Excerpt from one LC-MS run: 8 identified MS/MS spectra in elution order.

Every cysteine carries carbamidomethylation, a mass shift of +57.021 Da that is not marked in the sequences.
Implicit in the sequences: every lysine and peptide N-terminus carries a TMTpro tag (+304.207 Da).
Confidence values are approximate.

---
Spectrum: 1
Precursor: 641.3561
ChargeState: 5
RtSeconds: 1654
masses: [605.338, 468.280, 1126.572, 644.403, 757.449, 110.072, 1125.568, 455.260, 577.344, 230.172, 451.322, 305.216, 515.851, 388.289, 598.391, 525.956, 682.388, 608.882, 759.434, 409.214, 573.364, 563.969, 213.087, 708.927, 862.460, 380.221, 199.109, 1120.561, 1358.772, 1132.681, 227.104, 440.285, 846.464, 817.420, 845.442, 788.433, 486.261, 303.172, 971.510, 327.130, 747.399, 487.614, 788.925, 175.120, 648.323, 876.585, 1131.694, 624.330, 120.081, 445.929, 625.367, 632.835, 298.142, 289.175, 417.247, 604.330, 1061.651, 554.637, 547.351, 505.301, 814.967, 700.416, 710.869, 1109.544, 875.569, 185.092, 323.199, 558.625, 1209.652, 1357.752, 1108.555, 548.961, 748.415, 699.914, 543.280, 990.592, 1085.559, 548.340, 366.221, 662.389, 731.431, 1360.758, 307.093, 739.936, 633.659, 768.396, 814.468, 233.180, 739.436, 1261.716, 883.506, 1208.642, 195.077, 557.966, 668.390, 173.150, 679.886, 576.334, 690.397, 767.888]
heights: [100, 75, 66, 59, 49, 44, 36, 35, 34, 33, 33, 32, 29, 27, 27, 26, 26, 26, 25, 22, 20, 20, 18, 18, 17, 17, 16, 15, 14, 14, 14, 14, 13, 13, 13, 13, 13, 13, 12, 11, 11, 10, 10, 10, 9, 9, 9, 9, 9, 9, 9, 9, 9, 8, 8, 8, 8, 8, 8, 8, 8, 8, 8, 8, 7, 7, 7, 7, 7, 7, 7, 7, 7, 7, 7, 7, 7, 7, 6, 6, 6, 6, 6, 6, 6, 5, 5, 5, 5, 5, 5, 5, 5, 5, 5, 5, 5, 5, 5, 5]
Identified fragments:
| m/z | ion |
|---|---|
| 451.322 | y1 +K |
| 598.391 | y2 +F |
| 515.851 | y3++ +K |
| 573.364 | y4++ +D |
| 608.882 | y5++ +A |
| 644.403 | y6++ +A |
| 708.927 | y7++ +E |
| 757.449 | y8++ +P |
| 505.301 | y8+++ |
| 814.468 | y9++ +N |
| 468.280 | b1 +Y |
| 605.338 | b2 +H |
| 303.172 | b2++ |
| 817.420 | b4 +PD |
| 409.214 | b4++ |
| 625.367 | b5++ +K |
| 417.247 | b5+++ |
| 682.388 | b6++ +N |
| 455.260 | b6+++ |
| 487.614 | b7+++ +P |
| 788.433 | b8++ +D |
| 525.956 | b8+++ |
| 845.442 | b9++ +N |
| 563.969 | b9+++ |
| 699.914 | y7-H2O++ |
| 700.416 | y7-NH3++ |
| 440.285 | a1 |
| 577.344 | a2 |
| 185.092 | int(PD-CO) |
| 199.109 | int(PE-CO) |
| 213.087 | int(PD) |
| 227.104 | int(PE) |
| 298.142 | int(PEA) |
| 327.130 | int(NPD) |
| 547.351 | int(KN) |
| 548.340 | int(DK) |
| 759.434 | int(PDKN) |
| 971.510 | int(PDKNPD) |
| 110.072 | imm(H) |
| 120.081 | imm(F) |
| 305.216 | intact tag |
| 814.967 | y9++ isotope |
Matches:
1. YHPDKNPDNPEAADKFK (strong, 90%)
Modifications: only the fixed ones
From protein: DnaJ homolog subfamily C member 5 (Dnajc5, P60904)
Protein's organism: Mus musculus
Precursor neutral mass: 3201.744 Da
Likely interfering peptide: DNNVVFNR [z=2] - y1 175.120, b4 747.399, y6 748.415, b5 846.464, y7 862.460

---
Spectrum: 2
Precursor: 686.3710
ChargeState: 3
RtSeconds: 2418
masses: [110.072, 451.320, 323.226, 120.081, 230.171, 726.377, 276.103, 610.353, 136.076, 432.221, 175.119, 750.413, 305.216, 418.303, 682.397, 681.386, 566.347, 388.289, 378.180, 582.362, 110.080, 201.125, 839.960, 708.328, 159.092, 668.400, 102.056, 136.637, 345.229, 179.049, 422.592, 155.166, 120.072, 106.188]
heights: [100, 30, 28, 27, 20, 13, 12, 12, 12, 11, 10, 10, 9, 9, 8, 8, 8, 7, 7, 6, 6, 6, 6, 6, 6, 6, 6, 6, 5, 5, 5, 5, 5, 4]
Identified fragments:
| m/z | ion |
|---|---|
| 451.320 | y1 +K |
| 566.347 | y2 +D |
| 726.377 | y3 +C |
| 432.221 | y4++ +H |
| 610.353 | b3 +GTF |
| 681.386 | b4 +A |
| 582.362 | a3 |
| 201.125 | int(LS) |
| 102.056 | imm(E) |
| 110.072 | imm(H) |
| 120.081 | imm(F) |
| 305.216 | intact tag |
Matches:
1. GTFAALSELHCDK (very strong, 99%)
Modifications: only the fixed ones
From protein: Hemoglobin subunit beta (HBB, P02070)
Protein's organism: Bos taurus
Precursor neutral mass: 2056.091 Da

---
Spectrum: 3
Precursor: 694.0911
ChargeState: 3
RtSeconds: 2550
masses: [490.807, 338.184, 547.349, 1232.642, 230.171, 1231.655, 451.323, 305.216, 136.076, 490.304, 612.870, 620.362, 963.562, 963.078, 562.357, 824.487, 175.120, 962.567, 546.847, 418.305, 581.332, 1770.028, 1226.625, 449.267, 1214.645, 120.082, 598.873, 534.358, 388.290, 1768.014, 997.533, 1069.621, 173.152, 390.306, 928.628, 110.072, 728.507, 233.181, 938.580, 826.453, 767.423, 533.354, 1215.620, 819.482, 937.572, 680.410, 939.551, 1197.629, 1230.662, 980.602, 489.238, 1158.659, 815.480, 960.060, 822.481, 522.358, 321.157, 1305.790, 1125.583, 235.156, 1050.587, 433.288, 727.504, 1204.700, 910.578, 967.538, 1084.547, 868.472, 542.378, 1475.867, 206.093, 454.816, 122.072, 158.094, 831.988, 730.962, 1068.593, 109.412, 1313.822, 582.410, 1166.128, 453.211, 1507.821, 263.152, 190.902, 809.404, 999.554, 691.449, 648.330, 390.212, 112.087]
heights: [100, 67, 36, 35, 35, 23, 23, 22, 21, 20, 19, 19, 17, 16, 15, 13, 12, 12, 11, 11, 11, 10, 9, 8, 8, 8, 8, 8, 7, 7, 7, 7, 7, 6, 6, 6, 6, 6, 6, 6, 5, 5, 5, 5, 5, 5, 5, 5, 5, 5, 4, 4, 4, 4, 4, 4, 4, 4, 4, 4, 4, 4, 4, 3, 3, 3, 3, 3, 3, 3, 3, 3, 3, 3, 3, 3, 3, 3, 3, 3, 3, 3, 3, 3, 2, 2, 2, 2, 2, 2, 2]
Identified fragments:
| m/z | ion |
|---|---|
| 451.323 | y1 +K |
| 542.378 | y4++ +SLK |
| 1313.822 | y6 +TE |
| 730.962 | y7++ +F |
| 831.988 | y9++ +SD |
| 418.305 | b1 +L |
| 620.362 | b3 +SD |
| 767.423 | b4 +F |
| 868.472 | b5 +T |
| 997.533 | b6 +E |
| 1084.547 | b7 +S |
| 1197.629 | b8 +L |
| 815.480 | b9++ +K |
| 390.306 | a1 |
| 120.082 | imm(F) |
| 305.216 | intact tag |
Matches:
1. LSDFTESLKK (strong, 90%)
Modifications: only the fixed ones
From protein: Spastin (Spast, Q9QYY8)
Protein's organism: Mus musculus
Precursor neutral mass: 2079.251 Da

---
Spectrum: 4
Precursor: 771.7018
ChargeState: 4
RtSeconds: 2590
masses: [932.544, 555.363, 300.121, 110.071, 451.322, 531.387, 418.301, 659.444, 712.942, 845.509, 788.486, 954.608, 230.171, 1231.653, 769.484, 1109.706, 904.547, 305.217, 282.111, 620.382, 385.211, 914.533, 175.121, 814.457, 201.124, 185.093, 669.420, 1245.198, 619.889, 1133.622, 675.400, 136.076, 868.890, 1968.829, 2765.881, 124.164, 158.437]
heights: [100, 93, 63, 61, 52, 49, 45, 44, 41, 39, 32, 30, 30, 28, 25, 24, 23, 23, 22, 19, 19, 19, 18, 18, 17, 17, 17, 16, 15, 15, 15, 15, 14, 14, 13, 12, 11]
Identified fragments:
| m/z | ion |
|---|---|
| 451.322 | y1 +K |
| 555.363 | y4++ +PEK |
| 619.889 | y5++ +E |
| 669.420 | y6++ +V |
| 712.942 | y7++ +S |
| 769.484 | y8++ +L |
| 418.301 | b1 +L |
| 531.387 | b2 +L |
| 659.444 | b3 +Q |
| 788.486 | b4 +E |
| 845.509 | b5 +G |
| 932.544 | b6 +S |
| 1231.653 | b9 +PSD |
| 914.533 | b6-H2O |
| 904.547 | a6 |
| 185.093 | int(SP) |
| 201.124 | int(LS) |
| 282.111 | int(PSD-H2O) |
| 300.121 | int(PSD) |
| 305.217 | intact tag |
Matches:
1. LLQEGSPSDITTLSVEPEKK (very strong, 99%)
Modifications: only the fixed ones
From protein: Nuclear receptor coactivator 1 (Ncoa1, P70365)
Protein's organism: Mus musculus
Precursor neutral mass: 3082.778 Da

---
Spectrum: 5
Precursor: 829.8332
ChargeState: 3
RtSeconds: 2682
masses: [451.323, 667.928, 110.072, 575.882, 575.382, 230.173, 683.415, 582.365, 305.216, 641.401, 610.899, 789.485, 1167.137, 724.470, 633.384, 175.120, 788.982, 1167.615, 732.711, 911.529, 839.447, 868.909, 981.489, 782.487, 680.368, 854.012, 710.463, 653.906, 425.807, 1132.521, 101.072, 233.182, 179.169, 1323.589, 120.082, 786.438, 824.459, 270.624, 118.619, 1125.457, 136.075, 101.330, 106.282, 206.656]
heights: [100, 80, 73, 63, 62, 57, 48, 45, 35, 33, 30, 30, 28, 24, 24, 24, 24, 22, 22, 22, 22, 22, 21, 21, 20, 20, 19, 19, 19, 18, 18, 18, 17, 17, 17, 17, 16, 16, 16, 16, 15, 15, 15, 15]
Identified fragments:
| m/z | ion |
|---|---|
| 451.323 | y1 +K |
| 582.365 | y2 +M |
| 683.415 | y3 +T |
| 782.487 | y4 +V |
| 911.529 | y5 +E |
| 425.807 | b2++ +KL |
| 575.382 | b5++ +LAD |
| 610.899 | b6++ +A |
| 667.928 | b7++ +N |
| 724.470 | b8++ +L |
| 788.982 | b9++ +E |
| 305.216 | intact tag |
| 575.882 | b5++ isotope |
| 789.485 | b9++ isotope |
Matches:
1. KLLADANLEEVTMK (very strong, 99%)
Modifications: only the fixed ones
From protein: Protein DEK (Dek, Q7TNV0)
Protein's organism: Mus musculus
Precursor neutral mass: 2486.478 Da

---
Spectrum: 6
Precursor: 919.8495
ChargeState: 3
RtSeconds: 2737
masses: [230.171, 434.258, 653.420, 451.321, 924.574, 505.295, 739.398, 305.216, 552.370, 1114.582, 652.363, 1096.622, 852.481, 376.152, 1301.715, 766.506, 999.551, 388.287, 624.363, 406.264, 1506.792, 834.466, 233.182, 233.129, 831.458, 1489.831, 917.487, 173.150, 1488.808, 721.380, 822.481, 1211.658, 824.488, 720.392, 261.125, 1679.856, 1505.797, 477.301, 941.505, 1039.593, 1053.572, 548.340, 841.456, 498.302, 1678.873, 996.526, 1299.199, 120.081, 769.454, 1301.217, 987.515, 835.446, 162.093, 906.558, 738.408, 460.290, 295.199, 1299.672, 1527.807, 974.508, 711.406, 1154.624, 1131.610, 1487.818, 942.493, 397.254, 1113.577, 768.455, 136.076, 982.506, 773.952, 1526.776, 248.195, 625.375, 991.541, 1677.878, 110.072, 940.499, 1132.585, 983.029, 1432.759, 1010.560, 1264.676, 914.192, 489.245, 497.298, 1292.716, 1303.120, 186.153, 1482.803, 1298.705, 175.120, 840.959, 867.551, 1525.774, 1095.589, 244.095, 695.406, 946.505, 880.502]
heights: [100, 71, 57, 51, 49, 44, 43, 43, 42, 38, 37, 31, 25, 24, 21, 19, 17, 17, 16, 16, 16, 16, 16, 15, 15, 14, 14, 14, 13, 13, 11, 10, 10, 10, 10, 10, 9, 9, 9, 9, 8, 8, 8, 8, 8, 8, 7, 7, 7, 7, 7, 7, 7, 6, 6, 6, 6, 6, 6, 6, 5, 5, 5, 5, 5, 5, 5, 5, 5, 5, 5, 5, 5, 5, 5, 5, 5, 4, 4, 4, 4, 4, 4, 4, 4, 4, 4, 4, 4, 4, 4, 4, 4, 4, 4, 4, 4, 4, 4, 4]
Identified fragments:
| m/z | ion |
|---|---|
| 451.321 | y1 +K |
| 552.370 | y2 +T |
| 653.420 | y3 +T |
| 766.506 | y4 +I |
| 867.551 | y5 +T |
| 924.574 | y6 +G |
| 1039.593 | y7 +D |
| 1096.622 | y8 +G |
| 1211.658 | y9 +D |
| 822.481 | y10++ +K |
| 1053.572 | y14++ |
| 434.258 | b1 +E |
| 505.295 | b2 +A |
| 652.363 | b3 +F |
| 739.398 | b4 +S |
| 852.481 | b5 +L |
| 999.551 | b6 +F |
| 1114.582 | b7 +D |
| 773.952 | b8++ +K |
| 831.458 | b9++ +D |
| 917.487 | b11++ +GD |
| 996.526 | b13++ +GT |
| 906.558 | y6-H2O |
| 721.380 | b4-H2O |
| 834.466 | b5-H2O |
| 987.515 | b13-H2O++ |
| 406.264 | a1 |
| 477.301 | a2 |
| 624.363 | a3 |
| 711.406 | a4 |
| 824.488 | a5 |
| 548.340 | int(DK) |
| 695.406 | int(FDK) |
| 720.392 | int(DKDG) |
| 120.081 | imm(F) |
| 305.216 | intact tag |
Matches:
1. EAFSLFDKDGDGTITTK (very strong, 99%)
Modifications: only the fixed ones
Precursor neutral mass: 2756.527 Da

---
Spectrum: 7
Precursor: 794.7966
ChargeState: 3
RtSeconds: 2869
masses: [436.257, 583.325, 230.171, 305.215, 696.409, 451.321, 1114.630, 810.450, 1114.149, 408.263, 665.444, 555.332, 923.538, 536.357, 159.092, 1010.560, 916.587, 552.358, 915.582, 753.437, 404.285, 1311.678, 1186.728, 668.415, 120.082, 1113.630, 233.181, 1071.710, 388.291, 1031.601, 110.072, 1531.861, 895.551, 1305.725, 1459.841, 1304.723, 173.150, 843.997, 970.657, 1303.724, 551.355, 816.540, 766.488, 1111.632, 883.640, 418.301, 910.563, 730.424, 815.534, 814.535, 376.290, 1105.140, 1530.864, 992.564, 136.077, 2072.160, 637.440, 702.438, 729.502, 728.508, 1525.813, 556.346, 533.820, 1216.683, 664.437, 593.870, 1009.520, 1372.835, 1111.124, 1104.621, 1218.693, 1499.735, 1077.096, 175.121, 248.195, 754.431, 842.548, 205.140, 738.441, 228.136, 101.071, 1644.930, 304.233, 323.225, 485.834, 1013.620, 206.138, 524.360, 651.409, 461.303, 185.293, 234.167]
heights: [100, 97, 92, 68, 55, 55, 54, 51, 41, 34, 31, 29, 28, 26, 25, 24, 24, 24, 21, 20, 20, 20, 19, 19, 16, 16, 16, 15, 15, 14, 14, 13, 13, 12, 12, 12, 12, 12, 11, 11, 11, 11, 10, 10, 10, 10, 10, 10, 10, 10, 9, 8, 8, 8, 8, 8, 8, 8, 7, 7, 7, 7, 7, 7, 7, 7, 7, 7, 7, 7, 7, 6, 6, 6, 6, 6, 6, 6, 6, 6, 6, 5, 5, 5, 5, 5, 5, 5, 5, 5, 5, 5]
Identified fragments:
| m/z | ion |
|---|---|
| 451.321 | y1 +K |
| 883.640 | y2 +K |
| 970.657 | y3 +S |
| 485.834 | y3++ |
| 1071.710 | y4 +T |
| 536.357 | y4++ |
| 1186.728 | y5 +D |
| 593.870 | y5++ |
| 1372.835 | y6 +W |
| 1459.841 | y7 +S |
| 730.424 | y7++ |
| 843.997 | y10++ +GGL |
| 436.257 | b1 +M |
| 583.325 | b2 +F |
| 696.409 | b3 +I |
| 753.437 | b4 +G |
| 810.450 | b5 +G |
| 923.538 | b6 +L |
| 1010.560 | b7 +S |
| 1311.678 | b9 +WD |
| 1499.735 | b11 +TS |
| 992.564 | b7-H2O |
| 408.263 | a1 |
| 555.332 | a2 |
| 668.415 | a3 |
| 228.136 | int(IGG) |
| 120.082 | imm(F) |
| 159.092 | imm(W) |
| 305.215 | intact tag |
Matches:
1. MFIGGLSWDTSKK (very strong, 99%)
Modifications: only the fixed ones
From protein: Heterogeneous nuclear ribonucleoprotein D-like (Hnrnpdl, Q9Z130)
Protein's organism: Mus musculus
Precursor neutral mass: 2381.368 Da

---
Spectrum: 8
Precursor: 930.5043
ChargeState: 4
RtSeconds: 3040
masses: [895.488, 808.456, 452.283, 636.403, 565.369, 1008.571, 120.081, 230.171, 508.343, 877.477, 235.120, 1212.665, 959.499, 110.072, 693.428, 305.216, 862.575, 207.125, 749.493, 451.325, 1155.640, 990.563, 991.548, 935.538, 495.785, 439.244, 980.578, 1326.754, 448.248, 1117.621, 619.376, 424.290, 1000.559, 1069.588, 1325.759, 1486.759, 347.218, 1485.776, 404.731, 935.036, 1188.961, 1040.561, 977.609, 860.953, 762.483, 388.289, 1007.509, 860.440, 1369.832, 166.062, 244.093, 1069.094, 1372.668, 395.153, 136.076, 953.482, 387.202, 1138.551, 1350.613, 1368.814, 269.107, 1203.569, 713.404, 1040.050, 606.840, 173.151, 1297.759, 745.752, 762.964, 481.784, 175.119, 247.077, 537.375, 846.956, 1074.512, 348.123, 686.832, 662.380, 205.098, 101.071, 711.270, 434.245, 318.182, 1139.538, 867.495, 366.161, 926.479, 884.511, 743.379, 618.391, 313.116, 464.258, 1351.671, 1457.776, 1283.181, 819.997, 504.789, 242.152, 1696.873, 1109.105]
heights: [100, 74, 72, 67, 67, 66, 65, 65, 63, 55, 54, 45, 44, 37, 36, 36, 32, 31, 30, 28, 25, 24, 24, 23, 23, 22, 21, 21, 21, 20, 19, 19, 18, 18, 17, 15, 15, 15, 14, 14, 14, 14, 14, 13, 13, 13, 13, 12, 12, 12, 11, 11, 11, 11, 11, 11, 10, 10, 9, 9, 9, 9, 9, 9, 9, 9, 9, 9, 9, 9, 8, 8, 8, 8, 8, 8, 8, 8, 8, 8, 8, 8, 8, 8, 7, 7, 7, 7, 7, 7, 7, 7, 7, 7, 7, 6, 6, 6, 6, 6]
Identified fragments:
| m/z | ion |
|---|---|
| 451.325 | y1 +K |
| 508.343 | y2 +G |
| 636.403 | y3 +Q |
| 749.493 | y4 +I |
| 862.575 | y5 +L |
| 977.609 | y6 +D |
| 762.483 | y8++ +NK |
| 819.997 | y9++ +D |
| 884.511 | y10++ +E |
| 935.036 | y11++ +T |
| 1000.559 | y12++ +M |
| 1069.094 | y13++ +H |
| 1117.621 | y14++ +P |
| 452.283 | b1 +F |
| 565.369 | b2 +I |
| 693.428 | b3 +Q |
| 808.456 | b4 +D |
| 895.488 | b5 +S |
| 1008.571 | b6 +I |
| 1155.640 | b7 +F |
| 1212.665 | b8 +G |
| 1325.759 | b9 +L |
| 1485.776 | b10 +C |
| 860.440 | b12++ +PH |
| 618.391 | y3-H2O |
| 619.376 | y3-NH3 |
| 1109.105 | y14-NH3++ |
| 877.477 | b5-H2O |
| 990.563 | b6-H2O |
| 991.548 | b6-NH3 |
| 424.290 | a1 |
| 537.375 | a2 |
| 867.495 | a5 |
| 980.578 | a6 |
| 1297.759 | a9 |
| 1457.776 | a10 |
| 205.098 | int(FG) |
| 207.125 | int(PH-CO) |
| 235.120 | int(PH) |
| 242.152 | int(IQ) |
| 244.093 | int(QD) |
| 269.107 | int(HM) |
| 318.182 | int(IFG) |
| 366.161 | int(PHM) |
| 395.153 | int(CPH) |
| 662.380 | int(DNK) |
| 101.071 | imm(Q) |
| 110.072 | imm(H) |
| 120.081 | imm(F) |
| 305.216 | intact tag |
| 935.538 | y11++ isotope |
| 1069.588 | y13++ isotope |
| 1326.754 | b9 isotope |
Matches:
1. FIQDSIFGLCPHMTEDNKDLIQGK (very strong, 99%)
Modifications: only the fixed ones
From protein: Protein disulfide-isomerase A3 (Pdia3, P27773)
Protein's organism: Mus musculus
Precursor neutral mass: 3717.988 Da

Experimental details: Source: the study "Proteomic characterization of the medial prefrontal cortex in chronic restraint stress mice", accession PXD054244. Sample source (organism): Mus musculus. Sample conditions: material: medial prefrontal cortex. The protease here was trypsin. For these measurements the instrument was Orbitrap Fusion Lumos.